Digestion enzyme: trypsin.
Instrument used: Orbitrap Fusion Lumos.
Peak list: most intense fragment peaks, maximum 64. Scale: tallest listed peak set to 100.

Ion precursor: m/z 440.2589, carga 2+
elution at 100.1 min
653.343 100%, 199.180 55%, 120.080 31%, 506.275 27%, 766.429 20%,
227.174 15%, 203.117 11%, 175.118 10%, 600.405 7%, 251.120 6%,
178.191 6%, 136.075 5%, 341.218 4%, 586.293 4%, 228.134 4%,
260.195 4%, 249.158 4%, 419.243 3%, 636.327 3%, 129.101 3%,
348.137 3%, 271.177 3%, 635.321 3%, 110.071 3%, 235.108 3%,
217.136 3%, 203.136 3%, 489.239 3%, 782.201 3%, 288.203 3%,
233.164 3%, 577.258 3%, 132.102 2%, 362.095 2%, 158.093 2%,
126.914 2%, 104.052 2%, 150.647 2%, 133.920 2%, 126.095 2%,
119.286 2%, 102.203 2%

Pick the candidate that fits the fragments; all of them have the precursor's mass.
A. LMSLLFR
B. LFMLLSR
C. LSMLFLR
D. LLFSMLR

D, namely LLFSMLR. Matched b and y ions per candidate: 2 for A, 2 for B, 3 for C and 7 for D.

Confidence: 0.99
Ion assignments:
175.12 y1
288.20 y2
419.24 y3
506.28 y4
653.34 y5
766.43 y6
227.17 b2
158.09 y1-NH3
271.18 y2-NH3
199.18 a2
235.11 internal FS
104.05 imm. M
120.08 imm. F